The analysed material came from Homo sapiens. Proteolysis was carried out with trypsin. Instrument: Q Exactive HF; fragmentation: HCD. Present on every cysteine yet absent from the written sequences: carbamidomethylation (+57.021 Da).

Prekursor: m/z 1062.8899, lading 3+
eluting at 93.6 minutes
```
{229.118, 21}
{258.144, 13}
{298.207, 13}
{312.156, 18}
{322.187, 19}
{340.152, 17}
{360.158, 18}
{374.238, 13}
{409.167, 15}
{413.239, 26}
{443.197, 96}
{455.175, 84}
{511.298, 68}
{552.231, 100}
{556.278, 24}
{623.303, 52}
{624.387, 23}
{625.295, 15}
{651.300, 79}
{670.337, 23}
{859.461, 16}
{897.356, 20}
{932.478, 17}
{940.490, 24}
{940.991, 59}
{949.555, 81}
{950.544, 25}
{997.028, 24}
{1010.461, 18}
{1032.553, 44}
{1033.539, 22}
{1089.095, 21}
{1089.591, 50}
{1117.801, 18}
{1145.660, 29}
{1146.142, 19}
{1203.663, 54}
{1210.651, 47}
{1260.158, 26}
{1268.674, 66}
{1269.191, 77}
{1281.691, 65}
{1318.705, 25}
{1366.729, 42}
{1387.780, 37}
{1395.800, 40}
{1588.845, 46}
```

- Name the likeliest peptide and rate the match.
  [-17.0265]-QDLDPVMDLLALYQGHLANFPDIIHVQK (probable)

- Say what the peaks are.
  229.118 int DL, 258.144 y2-NH3+, 312.156 a3+, 322.187 int HLA, 340.152 b3+, 360.158 int MDL, 374.238 y3+, 413.239 int DLLA, 443.197 int DPVM, 455.175 b4+, 511.298 y4+, 552.231 b5+, 556.278 int PVMDL, 623.303 a6+, 624.387 y5+, 651.300 b6+, 897.356 b8+, 940.490 y16++, 949.555 y8+, 997.028 y17++, 1010.461 b9+, 1032.553 y18++, 1089.095 y19++, 1089.591 y19++ 13C, 1145.660 y20++, 1210.651 y10+, 1260.158 y22-NH3++, 1268.674 y22++, 1281.691 y11+, 1366.729 y24++, 1588.845 y14+

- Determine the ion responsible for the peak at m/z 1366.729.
  The peak at m/z 1366.729 is assigned to y24++, which represents the last 24 residues (PVMDLLALYQGHLANFPDIIHVQK), charge 2+.

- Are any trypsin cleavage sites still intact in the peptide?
  It has none.

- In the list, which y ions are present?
  y3, y4, y5, y8, y10, y11, y14, y16, y17, y18, y19, y20, y22 and y24.

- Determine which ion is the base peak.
  m/z 552.231 is labelled b5+, which refers to the first 5 residues (QDLDP), charge 1+.